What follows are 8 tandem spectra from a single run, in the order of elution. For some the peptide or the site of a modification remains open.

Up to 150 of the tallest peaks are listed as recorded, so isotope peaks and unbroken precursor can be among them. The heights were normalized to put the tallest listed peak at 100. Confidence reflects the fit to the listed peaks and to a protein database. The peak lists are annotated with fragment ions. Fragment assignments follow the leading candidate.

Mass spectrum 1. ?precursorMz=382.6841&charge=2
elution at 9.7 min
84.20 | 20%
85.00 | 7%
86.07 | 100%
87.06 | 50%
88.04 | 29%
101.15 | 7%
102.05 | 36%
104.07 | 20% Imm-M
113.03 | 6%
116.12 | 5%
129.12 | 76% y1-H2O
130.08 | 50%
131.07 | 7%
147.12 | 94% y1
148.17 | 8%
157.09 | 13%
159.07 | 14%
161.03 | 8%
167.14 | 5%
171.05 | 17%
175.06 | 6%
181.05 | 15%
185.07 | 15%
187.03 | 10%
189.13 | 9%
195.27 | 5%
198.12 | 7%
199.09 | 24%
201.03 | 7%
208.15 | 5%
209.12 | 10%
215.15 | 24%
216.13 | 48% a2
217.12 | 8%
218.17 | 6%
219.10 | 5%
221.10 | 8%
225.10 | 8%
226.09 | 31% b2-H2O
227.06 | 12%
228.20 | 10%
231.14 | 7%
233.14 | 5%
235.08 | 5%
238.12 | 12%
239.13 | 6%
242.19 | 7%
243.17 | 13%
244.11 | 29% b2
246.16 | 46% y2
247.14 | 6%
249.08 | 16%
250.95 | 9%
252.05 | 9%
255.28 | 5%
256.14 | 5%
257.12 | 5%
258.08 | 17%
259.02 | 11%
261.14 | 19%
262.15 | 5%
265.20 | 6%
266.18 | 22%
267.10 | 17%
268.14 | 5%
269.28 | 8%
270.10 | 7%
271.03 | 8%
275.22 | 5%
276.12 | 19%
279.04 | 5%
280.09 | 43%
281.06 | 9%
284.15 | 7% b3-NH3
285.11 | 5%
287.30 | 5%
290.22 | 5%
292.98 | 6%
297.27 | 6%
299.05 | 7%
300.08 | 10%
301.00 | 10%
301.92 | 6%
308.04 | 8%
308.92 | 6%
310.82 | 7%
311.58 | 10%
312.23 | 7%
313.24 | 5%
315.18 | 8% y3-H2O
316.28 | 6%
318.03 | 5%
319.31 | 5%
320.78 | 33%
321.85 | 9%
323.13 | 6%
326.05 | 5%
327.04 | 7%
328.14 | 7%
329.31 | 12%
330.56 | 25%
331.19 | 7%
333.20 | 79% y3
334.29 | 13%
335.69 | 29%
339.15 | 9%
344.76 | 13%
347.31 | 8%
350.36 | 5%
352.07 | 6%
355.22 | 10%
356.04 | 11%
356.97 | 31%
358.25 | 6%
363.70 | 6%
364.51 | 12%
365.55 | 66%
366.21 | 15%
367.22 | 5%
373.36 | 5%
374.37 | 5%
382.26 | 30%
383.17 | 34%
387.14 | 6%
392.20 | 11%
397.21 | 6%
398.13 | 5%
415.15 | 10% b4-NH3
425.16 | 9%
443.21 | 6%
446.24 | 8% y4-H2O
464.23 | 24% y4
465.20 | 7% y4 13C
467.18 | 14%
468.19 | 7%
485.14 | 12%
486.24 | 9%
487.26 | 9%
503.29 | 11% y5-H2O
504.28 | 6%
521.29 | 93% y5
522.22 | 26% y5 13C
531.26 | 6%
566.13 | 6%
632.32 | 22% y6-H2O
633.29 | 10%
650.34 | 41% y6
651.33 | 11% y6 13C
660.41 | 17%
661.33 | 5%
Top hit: NEGMSVK
Confidence in the match: 98%
Formula: C30H53N9O12S | Calculated monoisotopic mass: 763.3534 Da | Matched intensity: 30% | Bonds covered: 6 of 6

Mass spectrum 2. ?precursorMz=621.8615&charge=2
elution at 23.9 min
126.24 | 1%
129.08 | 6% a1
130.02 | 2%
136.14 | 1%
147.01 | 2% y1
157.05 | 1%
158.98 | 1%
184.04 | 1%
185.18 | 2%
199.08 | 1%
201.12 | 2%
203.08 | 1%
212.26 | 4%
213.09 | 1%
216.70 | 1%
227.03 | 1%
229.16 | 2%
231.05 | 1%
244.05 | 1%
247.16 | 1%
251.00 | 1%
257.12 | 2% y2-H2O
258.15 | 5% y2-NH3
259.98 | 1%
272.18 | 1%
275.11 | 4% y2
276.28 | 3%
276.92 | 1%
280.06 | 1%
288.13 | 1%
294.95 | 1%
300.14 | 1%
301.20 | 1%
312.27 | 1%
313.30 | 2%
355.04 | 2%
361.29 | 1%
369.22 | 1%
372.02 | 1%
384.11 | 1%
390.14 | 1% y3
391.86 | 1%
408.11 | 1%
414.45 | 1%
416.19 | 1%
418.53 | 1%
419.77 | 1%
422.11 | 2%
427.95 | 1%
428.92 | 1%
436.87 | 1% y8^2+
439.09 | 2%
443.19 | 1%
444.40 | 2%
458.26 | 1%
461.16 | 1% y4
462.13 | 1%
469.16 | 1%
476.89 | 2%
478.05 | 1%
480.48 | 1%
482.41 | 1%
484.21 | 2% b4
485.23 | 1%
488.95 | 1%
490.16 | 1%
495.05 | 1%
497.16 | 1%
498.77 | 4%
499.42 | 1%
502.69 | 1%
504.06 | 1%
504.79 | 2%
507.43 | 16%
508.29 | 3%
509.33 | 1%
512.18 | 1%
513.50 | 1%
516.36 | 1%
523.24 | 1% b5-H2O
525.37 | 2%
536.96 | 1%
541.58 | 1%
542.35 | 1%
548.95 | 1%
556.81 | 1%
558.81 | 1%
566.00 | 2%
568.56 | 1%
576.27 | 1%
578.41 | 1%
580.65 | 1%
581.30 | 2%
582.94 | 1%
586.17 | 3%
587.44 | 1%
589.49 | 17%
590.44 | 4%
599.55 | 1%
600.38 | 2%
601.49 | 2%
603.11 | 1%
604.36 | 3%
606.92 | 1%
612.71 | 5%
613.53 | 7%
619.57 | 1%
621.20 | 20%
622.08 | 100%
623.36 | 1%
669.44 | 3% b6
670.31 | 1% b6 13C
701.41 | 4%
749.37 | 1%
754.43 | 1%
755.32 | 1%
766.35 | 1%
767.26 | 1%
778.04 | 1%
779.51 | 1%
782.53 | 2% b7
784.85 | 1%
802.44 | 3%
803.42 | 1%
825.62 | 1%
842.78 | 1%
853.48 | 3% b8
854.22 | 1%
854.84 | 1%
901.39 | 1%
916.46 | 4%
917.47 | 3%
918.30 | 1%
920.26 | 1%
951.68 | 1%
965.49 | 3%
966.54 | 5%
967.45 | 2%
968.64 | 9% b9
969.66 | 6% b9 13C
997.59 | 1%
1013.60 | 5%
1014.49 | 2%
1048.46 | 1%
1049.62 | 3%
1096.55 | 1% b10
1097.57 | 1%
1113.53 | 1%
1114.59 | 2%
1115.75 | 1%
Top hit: RLTIGQIADQK
Confidence in the match: 95%
Formula: C53H95N17O17 | Calculated monoisotopic mass: 1241.7092 Da | Matched intensity: 13% | Bonds covered: 7 of 10

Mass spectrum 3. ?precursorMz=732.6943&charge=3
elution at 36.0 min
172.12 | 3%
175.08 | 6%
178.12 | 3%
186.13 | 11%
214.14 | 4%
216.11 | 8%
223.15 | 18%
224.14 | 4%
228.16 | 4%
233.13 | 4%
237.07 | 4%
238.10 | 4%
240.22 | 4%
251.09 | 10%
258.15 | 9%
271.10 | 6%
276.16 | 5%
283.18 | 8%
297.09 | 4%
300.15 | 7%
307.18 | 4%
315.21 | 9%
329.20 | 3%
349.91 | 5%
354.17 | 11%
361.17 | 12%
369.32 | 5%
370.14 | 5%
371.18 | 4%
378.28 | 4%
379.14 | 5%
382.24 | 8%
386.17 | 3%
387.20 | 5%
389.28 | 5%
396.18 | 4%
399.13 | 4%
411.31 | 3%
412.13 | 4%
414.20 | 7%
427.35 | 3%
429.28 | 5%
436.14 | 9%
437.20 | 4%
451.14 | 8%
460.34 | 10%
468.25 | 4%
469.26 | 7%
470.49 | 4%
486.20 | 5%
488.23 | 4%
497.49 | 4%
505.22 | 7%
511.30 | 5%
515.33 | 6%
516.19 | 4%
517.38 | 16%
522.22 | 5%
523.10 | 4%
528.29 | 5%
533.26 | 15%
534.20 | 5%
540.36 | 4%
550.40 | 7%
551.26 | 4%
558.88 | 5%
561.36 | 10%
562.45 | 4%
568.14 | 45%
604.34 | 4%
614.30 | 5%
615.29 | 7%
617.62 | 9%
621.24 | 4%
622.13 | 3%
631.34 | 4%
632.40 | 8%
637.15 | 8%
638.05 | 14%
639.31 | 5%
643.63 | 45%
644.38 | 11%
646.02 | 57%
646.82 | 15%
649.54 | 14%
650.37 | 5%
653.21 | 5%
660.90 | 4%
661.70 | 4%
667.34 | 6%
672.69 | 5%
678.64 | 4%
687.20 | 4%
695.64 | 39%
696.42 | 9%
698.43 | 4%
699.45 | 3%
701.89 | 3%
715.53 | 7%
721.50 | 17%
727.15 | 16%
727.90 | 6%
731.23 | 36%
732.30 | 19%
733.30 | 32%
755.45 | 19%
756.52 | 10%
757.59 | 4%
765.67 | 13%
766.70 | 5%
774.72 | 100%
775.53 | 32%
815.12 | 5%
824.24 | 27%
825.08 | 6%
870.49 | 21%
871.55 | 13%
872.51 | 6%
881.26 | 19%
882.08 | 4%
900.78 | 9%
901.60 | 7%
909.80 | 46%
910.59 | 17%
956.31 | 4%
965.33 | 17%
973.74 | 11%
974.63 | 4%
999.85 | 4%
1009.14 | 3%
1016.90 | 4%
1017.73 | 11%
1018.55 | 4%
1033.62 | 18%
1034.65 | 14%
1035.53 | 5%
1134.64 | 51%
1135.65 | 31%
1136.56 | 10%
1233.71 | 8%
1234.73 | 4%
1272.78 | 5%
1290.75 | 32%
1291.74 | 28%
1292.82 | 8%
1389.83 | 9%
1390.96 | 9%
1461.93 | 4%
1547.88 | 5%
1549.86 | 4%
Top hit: unidentified

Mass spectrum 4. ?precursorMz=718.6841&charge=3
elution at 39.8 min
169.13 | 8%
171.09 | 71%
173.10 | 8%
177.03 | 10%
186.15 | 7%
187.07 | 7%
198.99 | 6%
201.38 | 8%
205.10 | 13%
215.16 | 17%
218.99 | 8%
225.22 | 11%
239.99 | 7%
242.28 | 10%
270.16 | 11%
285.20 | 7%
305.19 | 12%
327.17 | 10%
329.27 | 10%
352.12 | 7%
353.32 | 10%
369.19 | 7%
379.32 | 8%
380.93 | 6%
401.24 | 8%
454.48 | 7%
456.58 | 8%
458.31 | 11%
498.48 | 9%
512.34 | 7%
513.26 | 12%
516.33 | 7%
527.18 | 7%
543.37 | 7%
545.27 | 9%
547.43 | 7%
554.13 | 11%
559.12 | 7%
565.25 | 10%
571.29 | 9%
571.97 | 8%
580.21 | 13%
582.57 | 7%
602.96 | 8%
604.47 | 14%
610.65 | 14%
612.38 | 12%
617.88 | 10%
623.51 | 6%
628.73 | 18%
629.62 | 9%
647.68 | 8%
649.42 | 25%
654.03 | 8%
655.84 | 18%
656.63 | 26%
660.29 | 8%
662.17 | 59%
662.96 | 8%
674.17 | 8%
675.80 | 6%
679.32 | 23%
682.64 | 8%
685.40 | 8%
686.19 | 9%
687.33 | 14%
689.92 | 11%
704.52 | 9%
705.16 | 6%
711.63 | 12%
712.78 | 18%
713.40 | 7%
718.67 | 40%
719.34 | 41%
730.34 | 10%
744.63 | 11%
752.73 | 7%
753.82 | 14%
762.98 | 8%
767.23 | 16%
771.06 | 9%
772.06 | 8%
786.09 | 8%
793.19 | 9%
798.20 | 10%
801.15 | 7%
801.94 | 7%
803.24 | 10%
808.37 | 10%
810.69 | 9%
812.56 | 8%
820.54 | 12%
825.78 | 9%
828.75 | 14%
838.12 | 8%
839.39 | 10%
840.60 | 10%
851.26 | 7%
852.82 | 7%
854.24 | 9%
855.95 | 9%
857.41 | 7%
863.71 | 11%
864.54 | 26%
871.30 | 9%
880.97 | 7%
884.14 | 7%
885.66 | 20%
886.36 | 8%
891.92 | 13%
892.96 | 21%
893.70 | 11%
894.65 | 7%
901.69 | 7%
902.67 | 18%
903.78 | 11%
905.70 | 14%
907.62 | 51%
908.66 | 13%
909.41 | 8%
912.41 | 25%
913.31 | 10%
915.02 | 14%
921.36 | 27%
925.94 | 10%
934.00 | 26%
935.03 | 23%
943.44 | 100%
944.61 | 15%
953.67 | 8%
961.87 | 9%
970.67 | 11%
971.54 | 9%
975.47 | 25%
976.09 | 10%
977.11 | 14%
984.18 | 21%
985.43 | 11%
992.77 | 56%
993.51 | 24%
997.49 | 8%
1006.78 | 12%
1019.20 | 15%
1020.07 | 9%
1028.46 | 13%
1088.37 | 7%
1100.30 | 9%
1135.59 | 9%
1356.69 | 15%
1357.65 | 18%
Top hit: unidentified

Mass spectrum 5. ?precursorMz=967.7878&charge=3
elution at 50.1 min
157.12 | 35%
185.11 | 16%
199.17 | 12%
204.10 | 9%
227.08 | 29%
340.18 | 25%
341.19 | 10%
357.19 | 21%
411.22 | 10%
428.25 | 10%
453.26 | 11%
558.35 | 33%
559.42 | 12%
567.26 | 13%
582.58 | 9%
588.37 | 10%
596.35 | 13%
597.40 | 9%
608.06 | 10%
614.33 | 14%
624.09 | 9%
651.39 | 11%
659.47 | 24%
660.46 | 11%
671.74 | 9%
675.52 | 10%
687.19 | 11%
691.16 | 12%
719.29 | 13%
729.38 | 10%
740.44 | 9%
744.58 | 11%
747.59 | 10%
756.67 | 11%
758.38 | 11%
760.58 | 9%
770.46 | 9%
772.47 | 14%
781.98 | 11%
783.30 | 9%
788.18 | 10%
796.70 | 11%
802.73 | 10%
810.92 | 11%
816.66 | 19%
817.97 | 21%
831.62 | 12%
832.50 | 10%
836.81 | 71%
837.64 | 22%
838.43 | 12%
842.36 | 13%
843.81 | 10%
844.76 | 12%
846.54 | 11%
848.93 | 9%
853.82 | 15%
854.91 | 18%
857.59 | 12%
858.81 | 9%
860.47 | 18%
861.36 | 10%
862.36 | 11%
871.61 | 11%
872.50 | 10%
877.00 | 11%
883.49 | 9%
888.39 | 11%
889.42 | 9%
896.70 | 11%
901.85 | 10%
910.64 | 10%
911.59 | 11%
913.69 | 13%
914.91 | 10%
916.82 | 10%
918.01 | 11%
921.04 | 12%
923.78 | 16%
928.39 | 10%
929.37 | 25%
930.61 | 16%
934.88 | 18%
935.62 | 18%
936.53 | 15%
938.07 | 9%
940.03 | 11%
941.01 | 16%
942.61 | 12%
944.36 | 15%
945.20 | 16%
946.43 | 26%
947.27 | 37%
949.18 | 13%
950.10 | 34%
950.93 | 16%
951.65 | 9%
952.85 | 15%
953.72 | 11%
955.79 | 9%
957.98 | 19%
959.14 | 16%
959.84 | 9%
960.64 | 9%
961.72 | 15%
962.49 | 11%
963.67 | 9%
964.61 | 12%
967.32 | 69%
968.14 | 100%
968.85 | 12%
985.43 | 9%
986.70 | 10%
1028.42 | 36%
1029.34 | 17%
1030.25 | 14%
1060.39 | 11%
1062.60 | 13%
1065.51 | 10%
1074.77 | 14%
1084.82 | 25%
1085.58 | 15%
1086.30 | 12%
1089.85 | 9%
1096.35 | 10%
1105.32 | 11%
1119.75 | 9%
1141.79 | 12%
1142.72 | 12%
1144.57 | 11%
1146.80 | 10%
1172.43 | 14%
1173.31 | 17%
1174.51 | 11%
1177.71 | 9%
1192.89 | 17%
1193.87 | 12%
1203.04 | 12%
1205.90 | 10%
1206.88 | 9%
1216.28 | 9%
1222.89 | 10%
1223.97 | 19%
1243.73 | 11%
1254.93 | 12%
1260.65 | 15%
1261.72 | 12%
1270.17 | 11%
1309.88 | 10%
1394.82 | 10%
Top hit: no peptide assigned

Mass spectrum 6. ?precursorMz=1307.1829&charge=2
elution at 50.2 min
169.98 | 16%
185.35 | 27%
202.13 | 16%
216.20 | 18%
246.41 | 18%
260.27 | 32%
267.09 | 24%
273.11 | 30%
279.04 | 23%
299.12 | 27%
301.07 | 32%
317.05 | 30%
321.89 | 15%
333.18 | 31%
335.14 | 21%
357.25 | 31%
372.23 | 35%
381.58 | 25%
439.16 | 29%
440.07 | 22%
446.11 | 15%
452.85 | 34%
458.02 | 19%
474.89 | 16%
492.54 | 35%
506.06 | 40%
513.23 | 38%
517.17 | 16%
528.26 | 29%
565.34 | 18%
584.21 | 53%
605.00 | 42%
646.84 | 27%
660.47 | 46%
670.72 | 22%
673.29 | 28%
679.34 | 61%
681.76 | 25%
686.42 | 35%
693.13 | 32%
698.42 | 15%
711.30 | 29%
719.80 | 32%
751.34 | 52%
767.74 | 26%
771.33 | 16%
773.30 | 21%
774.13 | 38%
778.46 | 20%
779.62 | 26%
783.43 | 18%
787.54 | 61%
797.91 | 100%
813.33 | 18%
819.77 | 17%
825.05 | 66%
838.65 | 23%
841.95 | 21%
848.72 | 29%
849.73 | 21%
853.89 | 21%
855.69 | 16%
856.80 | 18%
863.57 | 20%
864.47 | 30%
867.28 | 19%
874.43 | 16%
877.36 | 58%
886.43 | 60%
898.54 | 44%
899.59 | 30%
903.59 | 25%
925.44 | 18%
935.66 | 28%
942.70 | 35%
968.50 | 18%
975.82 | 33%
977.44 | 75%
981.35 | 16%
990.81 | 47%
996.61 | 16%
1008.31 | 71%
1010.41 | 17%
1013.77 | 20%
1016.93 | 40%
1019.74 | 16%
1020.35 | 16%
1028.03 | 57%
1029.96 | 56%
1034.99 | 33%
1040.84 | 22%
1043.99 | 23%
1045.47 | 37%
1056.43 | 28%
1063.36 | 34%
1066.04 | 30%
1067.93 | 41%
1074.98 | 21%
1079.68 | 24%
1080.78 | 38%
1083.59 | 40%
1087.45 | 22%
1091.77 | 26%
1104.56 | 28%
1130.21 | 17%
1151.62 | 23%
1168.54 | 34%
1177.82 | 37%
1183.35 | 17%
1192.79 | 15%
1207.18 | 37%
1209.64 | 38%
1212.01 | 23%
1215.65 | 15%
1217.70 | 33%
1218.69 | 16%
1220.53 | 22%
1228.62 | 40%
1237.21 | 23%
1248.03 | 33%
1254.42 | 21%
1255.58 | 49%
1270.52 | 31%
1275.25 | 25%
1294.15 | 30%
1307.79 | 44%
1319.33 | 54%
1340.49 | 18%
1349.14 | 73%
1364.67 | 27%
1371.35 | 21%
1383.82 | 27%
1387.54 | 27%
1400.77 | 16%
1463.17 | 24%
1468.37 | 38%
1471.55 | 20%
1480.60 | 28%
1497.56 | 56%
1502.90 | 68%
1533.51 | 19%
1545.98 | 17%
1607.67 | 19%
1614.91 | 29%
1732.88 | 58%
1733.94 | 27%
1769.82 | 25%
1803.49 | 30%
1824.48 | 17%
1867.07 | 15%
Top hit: no peptide assigned

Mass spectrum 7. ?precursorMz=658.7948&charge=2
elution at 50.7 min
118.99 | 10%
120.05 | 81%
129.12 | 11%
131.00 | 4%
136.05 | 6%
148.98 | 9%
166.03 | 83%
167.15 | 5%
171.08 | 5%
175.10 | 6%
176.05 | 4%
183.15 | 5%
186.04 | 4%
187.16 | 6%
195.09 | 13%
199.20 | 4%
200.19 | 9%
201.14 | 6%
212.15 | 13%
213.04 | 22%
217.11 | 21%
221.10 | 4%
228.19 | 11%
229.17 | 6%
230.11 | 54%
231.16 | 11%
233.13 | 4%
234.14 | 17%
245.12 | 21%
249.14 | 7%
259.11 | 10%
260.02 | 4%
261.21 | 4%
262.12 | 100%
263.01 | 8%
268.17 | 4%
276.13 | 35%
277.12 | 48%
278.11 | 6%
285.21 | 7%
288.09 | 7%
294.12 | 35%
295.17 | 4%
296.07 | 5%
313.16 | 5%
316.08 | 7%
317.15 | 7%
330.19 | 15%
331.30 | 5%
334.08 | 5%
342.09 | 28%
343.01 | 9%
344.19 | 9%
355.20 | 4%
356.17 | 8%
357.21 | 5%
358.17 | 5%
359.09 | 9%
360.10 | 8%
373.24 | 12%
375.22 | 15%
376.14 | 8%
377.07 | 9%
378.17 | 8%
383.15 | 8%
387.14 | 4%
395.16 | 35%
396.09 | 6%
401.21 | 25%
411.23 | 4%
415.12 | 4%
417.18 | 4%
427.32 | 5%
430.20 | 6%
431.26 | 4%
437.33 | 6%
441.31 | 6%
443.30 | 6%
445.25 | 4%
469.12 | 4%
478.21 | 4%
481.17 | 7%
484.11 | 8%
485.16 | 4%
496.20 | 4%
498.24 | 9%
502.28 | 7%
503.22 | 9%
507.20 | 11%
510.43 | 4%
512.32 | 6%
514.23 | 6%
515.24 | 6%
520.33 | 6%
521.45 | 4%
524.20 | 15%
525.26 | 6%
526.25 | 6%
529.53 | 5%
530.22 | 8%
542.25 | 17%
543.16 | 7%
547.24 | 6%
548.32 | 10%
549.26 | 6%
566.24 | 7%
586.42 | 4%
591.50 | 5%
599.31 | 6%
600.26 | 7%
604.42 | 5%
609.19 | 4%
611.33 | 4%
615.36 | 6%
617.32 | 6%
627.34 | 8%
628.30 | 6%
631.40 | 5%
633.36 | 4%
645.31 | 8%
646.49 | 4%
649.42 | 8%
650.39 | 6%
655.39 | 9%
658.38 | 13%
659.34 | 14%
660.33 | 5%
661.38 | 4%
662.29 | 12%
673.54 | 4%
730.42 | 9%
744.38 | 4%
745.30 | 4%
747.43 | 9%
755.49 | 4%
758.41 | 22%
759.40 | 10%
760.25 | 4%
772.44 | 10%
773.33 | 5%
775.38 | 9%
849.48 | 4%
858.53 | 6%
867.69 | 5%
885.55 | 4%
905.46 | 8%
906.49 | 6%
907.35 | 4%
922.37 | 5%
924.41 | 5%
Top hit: no peptide assigned

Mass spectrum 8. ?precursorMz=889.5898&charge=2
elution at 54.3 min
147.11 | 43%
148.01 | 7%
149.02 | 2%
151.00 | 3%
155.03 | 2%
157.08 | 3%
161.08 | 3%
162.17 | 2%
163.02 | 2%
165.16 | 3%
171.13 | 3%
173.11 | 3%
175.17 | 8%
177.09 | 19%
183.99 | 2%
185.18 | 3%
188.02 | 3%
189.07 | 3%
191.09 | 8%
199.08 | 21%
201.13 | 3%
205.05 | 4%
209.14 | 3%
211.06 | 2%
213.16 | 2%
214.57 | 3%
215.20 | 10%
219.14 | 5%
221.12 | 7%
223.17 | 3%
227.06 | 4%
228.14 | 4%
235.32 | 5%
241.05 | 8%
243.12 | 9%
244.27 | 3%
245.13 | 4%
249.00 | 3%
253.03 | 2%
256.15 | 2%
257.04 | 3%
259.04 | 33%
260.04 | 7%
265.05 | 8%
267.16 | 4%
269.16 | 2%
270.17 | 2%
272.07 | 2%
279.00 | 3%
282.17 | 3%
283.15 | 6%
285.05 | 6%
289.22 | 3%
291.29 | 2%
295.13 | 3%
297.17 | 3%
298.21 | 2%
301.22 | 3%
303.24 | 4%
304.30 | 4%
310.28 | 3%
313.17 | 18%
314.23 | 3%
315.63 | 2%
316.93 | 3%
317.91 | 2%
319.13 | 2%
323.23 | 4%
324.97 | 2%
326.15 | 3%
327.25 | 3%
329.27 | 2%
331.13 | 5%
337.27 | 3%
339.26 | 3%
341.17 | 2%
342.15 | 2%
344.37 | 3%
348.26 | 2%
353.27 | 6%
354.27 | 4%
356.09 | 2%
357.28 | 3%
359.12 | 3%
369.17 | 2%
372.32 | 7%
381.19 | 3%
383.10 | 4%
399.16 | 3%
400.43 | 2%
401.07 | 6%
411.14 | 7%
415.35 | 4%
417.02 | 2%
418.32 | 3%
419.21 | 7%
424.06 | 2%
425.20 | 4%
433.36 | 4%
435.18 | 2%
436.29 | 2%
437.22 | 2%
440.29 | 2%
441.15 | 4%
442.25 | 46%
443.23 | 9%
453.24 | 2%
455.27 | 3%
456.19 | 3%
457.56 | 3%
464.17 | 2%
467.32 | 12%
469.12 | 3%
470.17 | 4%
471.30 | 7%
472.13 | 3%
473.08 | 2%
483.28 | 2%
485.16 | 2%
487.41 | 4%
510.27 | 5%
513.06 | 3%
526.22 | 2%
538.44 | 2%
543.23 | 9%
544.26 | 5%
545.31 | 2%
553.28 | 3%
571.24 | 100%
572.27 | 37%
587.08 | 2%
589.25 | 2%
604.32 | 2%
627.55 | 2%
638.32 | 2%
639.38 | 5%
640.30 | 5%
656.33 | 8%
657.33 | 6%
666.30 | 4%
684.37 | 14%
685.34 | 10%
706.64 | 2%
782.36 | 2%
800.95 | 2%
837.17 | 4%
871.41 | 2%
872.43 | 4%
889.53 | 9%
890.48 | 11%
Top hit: unidentified

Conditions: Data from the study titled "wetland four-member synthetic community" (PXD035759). Sample conditions: organism: Ruminiclostridium cellulolyticum + Desulfovibrio vulgaris + Methanospirillum hungatei + Methanosaeta concilii; strain: H10 + Hildenborough + JF-1 + GP6; material: cells (quad-culture cell pellet); medium: modified VM medium with 10 g/L cellulose. Digestion of the proteins employed trypsin. Instrument: LTQ Orbitrap Elite; fragmentation: HCD. Expect fragment mass errors of up to 0.5 m/z.